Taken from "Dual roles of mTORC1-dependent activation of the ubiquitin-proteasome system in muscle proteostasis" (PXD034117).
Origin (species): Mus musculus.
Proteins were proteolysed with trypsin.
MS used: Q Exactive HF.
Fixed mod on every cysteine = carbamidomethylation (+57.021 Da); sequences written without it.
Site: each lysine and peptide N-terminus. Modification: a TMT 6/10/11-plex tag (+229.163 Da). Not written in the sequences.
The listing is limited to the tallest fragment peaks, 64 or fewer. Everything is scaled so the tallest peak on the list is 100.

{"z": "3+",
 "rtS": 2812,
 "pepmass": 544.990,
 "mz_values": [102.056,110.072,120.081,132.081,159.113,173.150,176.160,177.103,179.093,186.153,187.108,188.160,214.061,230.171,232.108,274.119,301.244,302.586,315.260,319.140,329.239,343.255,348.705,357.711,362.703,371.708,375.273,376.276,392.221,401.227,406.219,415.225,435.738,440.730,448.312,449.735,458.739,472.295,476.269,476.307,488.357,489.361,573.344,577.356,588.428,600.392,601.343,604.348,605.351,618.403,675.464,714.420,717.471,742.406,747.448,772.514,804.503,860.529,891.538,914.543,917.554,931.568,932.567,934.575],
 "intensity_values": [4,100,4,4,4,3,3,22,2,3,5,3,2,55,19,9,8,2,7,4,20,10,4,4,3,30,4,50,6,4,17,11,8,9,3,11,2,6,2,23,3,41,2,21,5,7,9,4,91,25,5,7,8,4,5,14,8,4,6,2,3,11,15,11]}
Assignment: VFEHSSVELK
Conf.: 90%
Elemental formula: C69[13C]8H123N15[15N]2O21; Monoisotopic mass: 1631.9289 Da; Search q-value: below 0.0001; Source protein: S-formylglutathione hydrolase (Esd, Q9R0P3); Protein positions: 18-27; Precursor neutral mass: 1631.948 Da; Order not fixed by the main ion series: none
Assignments:
- imm. E, 102.06
- imm. H, 110.07
- imm. F, 120.08
- internal SV-CO, 159.11
- internal SV, 187.11
- cleaved tag, 230.17
- a1, 301.24
- b1, 329.24
- b4-H2O 2+, 362.70
- b4 2+, 371.71
- y1, 376.28
- b5-H2O 2+, 406.22
- b5 2+, 415.23
- a2, 448.31
- b6-H2O 2+, 449.74
- b6 2+, 458.74
- b2, 476.31
- y2, 489.36
- a3, 577.36
- y3-H2O, 600.39
- b3, 605.35
- y3, 618.40
- y4, 717.47
- b4, 742.41
- y5, 804.50
- y6, 891.54